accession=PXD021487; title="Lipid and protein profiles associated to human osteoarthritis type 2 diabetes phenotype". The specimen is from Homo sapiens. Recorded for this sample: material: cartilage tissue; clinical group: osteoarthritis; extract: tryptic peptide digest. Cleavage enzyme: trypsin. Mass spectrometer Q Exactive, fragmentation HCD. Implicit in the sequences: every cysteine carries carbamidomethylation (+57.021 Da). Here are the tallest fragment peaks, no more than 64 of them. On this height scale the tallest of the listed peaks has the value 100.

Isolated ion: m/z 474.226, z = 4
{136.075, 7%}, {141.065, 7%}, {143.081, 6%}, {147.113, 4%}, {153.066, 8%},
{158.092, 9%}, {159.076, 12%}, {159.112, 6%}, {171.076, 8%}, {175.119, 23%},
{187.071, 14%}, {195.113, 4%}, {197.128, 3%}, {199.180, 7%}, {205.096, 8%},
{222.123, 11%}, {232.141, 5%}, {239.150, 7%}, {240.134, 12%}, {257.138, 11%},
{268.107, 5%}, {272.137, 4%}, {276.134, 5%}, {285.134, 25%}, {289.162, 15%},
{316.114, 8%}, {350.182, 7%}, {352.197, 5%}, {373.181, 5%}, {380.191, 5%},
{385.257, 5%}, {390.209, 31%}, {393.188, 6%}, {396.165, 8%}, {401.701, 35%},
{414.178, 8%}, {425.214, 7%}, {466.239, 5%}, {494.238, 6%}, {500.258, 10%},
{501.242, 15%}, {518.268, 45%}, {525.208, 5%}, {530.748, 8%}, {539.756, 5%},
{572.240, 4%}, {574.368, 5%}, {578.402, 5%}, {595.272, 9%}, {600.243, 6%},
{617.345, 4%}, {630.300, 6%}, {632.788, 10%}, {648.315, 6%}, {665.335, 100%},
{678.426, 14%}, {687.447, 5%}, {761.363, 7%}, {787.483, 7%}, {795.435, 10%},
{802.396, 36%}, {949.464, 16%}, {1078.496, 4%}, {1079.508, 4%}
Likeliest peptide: QKQGSTGEEFHFQTGGR
Probability: 0.99
PTMs: none; Calculated monoisotopic mass: 1892.8765 Da; Matched intensity: 74%; Cleavages seen: 10 of 16; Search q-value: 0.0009; Source protein: Fibroblast growth factor-binding protein 2 (FGFBP2, Q9BYJ0); Measured neutral mass: 1892.875 Da
Ions assigned: 141.065 is int(TG-H2O) | 158.092 is y1-NH3+ | 159.076 is int(TG) | 175.119 is y1+ | 187.071 is int(GE) | 232.141 is y2+ | 239.150 is b2-H2O+ | 240.134 is b2-NH3+ | 257.138 is int(FH-CO) | 272.137 is y3-NH3+ | 276.134 is int(FQ) | 285.134 is int(FH) | 289.162 is y3+ | 316.114 is int(GEE) | 373.181 is y4-NH3+ | 390.209 is y4+ | 393.188 is y7-NH3++ | 396.165 is int(EFH-H2O) | 401.701 is y7++ | 414.178 is int(EFH) | 425.214 is b4-NH3+ | 500.258 is y5-H2O+ | 501.242 is y5-NH3+ | 518.268 is y5+ | 530.748 is y9-H2O++ | 539.756 is y9++ | 595.272 is y10-H2O++ | 632.788 is y11++ | 648.315 is y6-NH3+ | 665.335 is y6+ | 802.396 is y7+ | 949.464 is y8+ | 1078.496 is y9+ | 1079.508 is y9+ iso1